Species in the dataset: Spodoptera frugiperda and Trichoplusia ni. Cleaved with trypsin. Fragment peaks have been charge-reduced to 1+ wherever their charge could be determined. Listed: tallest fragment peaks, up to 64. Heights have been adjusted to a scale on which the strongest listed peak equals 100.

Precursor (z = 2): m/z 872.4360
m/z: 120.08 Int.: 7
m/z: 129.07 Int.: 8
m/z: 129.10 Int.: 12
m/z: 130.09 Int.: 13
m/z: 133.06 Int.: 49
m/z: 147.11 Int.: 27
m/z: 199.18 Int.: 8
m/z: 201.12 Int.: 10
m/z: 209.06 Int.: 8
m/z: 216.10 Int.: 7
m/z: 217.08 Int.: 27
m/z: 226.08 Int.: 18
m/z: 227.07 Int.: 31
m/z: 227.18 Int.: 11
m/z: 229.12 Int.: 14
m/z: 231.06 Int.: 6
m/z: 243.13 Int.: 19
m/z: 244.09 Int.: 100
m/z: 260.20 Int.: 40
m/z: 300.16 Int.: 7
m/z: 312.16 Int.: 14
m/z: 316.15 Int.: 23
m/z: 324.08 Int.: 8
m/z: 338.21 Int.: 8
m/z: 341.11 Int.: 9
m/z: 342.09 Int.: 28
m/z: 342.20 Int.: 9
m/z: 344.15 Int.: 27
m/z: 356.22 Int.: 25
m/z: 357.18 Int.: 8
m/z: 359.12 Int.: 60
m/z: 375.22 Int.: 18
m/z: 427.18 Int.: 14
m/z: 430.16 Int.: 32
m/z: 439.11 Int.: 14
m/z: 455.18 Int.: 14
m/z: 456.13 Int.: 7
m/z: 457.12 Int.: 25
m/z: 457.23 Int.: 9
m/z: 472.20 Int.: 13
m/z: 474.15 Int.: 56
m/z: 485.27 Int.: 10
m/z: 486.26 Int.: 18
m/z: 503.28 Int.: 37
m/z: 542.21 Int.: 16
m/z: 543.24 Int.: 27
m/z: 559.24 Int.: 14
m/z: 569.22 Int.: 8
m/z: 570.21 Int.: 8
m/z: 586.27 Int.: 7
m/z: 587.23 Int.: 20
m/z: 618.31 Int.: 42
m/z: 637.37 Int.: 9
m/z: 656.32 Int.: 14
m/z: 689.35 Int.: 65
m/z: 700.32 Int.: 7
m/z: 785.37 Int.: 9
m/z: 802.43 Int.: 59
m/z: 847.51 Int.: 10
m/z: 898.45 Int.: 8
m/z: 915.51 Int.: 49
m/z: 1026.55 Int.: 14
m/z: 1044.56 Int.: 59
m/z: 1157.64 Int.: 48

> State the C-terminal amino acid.
Lysine, written K.

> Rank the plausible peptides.
DQDDLLELLADQDIK - 99%

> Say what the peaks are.
- 129.10: y1-H2O
- 130.09: y1-NH3
- 147.11: y1
- 199.18: int. LL-CO
- 201.12: int. DL-CO
- 216.10: a2
- 226.08: b2-H2O
- 227.07: b2-NH3
- 227.18: int. LL
- 229.12: int. DL
- 231.06: int. DD
- 243.13: int. LE
- 244.09: b2
- 260.20: y2
- 300.16: int. LAD
- 338.21: int. LLE-H2O
- 341.11: b3-H2O
- 342.09: b3-NH3
- 342.20: int. DLL
- 344.15: int. DDL
- 356.22: int. LLE
- 357.18: int. QDI
- 359.12: b3
- 375.22: y3
- 430.16: int. ADQD
- 456.13: b4-H2O
- 457.12: b4-NH3
- 457.23: int. DDLL
- 472.20: int. QDDL
- 474.15: b4
- 485.27: y4-H2O
- 486.26: y4-NH3
- 503.28: y4
- 559.24: a5
- 569.22: b5-H2O
- 570.21: b5-NH3
- 587.23: b5
- 618.31: y5
- 689.35: y6
- 700.32: b6
- 802.43: y7
- 915.51: y8
- 1026.55: y9-H2O
- 1044.56: y9
- 1157.64: y10

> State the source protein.
General vesicular transport factor p115 (LOC118271955, A0A9R0DN09, Spodoptera frugiperda), residues 777 to 791 (shared; other genes: 1).

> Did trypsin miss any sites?
No.